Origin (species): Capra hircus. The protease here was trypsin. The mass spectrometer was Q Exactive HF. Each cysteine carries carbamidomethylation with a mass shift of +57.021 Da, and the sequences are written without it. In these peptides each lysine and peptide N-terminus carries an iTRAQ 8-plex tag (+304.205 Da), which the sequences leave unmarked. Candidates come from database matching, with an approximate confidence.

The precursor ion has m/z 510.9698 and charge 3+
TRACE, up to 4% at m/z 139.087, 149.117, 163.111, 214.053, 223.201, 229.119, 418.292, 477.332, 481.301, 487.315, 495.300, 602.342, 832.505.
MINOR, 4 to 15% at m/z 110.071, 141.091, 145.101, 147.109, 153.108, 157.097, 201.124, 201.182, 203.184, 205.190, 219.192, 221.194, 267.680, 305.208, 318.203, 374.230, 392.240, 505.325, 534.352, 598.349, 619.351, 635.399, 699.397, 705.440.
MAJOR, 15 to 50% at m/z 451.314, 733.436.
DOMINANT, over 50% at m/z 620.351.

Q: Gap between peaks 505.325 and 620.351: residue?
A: The gap comes to 115.026. The residue that fits is aspartate (D), residue mass 115.027.

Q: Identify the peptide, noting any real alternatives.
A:
#1 SLDLVTM(+15.99)K	99%

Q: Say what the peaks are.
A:
b3	620.351
b4	733.436
y1	451.314
y3-CH4SO	635.399
b1	392.240
y2-CH4SO	534.352
whole tag	305.208
b2	505.325
y3	699.397
a4	705.440
y2	598.349
VT internal	201.124
LD internal	229.119
b5	832.505
b2-H2O	487.315
a2	477.332
b3-H2O	602.342

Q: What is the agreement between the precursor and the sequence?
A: With a calculated m/z of 510.9722, the error comes to -4.7 ppm.

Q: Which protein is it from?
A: Septin-type G domain-containing protein (A0A8C2SFU0), residues 199 to 206; it is shared, with other genes numbering 4.

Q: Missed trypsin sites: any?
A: There are none.

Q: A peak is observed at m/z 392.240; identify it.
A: The identity of the m/z 392.240 peak is b1: the first residue (S), charge 1+.